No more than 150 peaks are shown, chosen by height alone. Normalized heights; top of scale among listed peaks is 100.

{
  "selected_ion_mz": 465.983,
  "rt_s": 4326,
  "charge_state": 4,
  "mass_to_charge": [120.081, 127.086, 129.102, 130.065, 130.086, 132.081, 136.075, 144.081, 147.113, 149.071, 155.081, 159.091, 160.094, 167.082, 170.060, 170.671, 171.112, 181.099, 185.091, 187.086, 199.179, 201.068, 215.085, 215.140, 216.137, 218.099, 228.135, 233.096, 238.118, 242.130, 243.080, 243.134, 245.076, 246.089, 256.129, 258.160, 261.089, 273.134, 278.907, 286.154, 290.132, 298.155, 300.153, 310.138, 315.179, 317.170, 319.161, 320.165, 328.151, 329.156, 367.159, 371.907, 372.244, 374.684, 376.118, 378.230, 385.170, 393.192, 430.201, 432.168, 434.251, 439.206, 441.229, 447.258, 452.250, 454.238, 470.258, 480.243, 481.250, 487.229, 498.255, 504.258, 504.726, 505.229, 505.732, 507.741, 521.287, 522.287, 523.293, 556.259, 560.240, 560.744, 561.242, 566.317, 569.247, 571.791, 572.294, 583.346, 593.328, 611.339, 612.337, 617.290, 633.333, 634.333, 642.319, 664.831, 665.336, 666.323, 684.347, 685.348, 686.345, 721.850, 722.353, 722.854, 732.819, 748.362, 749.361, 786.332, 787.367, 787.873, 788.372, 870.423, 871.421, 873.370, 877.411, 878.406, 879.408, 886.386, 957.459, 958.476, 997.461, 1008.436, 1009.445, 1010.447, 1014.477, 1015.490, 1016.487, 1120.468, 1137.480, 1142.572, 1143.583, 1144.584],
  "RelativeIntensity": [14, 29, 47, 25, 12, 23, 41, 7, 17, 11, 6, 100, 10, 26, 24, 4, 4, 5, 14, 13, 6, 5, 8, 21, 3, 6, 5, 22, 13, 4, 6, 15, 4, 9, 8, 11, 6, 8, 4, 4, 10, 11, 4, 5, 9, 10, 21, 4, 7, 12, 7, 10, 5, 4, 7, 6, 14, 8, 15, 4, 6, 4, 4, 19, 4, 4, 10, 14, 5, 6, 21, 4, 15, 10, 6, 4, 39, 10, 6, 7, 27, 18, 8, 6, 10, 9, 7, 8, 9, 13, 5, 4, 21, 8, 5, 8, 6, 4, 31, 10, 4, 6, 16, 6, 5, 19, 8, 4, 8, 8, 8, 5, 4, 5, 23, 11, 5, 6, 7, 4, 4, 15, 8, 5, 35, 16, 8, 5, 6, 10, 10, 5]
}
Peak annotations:
mz,ion
147.113,y1+ +K
319.161,y3+ +GD
447.258,y4+ +K
633.333,y5+ +W
317.170,y5++
748.362,y6+ +D
374.684,y6++
877.411,y7+ +E
439.206,y7++
1008.436,y8+ +M
504.726,y8++
1137.480,y9+ +E
569.247,y9++
155.081,b2+ +GP
256.129,b3+ +T
385.170,b4+ +E
498.255,b5+ +L
611.339,b6+ +L
129.102,y1-H2O+
130.086,y1-NH3+
430.201,y7-H2O++
1120.468,y9-NH3+
560.240,y9-H2O++
238.118,b3-H2O+
367.159,b4-H2O+
480.243,b5-H2O+
593.328,b6-H2O+
127.086,a2+
228.135,a3+
470.258,a5+
583.346,a6+
310.138,PTE-H2O internal
328.151,PTE internal
376.118,MED internal
487.229,DWKG internal
159.091,W immonium
160.094,W immonium iso1
320.165,y3+ iso1
481.250,b5-H2O+ iso1
505.229,y8++ iso1
505.732,y8++ iso2
560.744,y9-H2O++ iso1
561.242,y9-H2O++ iso2
612.337,b6+ iso1
634.333,y5+ iso1
749.361,y6+ iso1
1009.445,y8+ iso1
1010.447,y8+ iso2
Shortlist:
  GPTELLIEMEDWKGDK [99%]
Elemental formula: C82H129N19O28S
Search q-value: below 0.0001
Taxon: Homo sapiens
Observed mass: 1859.903 Da
Cleavage: one end was not made by the enzyme

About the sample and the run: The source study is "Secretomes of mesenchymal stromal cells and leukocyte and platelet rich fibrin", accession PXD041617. Sample from Homo sapiens. Conditions of this sample: material: L-PRF conditioned medium; extract: conditioned medium, 3 kDa ultrafiltration. Digestion enzyme: trypsin. Mass spectrometer LTQ Orbitrap Elite, fragmentation HCD.